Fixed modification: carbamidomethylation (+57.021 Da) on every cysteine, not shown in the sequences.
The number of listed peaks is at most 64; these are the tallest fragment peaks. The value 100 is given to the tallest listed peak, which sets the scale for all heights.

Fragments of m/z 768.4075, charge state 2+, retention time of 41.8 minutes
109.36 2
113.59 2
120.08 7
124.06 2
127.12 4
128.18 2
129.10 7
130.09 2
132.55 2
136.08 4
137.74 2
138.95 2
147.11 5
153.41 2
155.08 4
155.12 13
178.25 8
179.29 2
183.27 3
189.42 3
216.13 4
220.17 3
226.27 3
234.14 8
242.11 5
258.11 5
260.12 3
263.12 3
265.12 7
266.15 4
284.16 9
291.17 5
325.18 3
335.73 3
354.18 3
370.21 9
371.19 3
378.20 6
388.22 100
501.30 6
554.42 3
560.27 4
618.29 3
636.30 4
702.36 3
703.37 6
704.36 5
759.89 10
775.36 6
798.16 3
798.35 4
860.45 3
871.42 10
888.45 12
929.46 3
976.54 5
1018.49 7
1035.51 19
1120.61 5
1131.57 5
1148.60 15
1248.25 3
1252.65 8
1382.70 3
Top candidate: (+26.02)-KEFETNLFIPGSK (confidence 0.85); or another sequence or form (confidence 0.15)
Modified residues: an acetaldehyde adduct on the N-terminus
Order not shown by the fragments: F3-E4, T5-N6
Assigned peaks:
imm F: 120.08
a1: 127.12
y1-H2O: 129.10
y1-NH3: 130.09
y1: 147.11
internal-PG: 155.08
b1: 155.12
y2-H2O: 216.13
y2: 234.14
internal-PGS: 242.11
b2-H2O: 266.15
b2: 284.16
y3: 291.17
y4-H2O: 370.21
y4-NH3: 371.19
y4: 388.22
y5: 501.30
b4: 560.27
precursor-NH3²⁺: 759.89
b6: 775.36
a7: 860.45
b7-NH3: 871.42
b7: 888.45
y9: 976.54
b8-NH3: 1018.49
b8: 1035.51
a9: 1120.61
b9-NH3: 1131.57
b9: 1148.60
y11: 1252.65

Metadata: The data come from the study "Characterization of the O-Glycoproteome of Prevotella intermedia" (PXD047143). The sample material stems from Prevotella intermedia ATCC 25611 = DSM 20706. Recorded for this sample: strain: ATCC 25611. The protein sample was treated with trypsin for digestion. Spectrometer: Orbitrap Fusion Lumos.